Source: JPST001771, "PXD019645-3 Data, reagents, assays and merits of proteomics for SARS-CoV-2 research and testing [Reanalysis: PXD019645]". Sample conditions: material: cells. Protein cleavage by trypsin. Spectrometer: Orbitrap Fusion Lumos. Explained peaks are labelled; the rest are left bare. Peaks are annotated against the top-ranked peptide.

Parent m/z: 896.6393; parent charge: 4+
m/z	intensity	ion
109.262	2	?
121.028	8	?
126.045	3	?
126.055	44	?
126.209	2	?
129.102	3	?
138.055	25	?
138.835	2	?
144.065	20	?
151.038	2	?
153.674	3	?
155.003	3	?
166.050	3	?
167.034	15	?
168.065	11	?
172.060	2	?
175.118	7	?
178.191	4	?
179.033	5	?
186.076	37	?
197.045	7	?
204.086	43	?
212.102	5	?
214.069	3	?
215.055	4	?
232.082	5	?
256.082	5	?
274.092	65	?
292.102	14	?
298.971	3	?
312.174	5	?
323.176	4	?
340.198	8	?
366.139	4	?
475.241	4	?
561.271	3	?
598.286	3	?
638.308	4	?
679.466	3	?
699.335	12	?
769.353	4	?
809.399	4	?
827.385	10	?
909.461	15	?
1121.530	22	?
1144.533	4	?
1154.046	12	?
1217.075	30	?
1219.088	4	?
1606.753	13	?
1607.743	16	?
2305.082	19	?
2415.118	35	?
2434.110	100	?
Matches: unknown
Precursor neutral mass: 3582.528 Da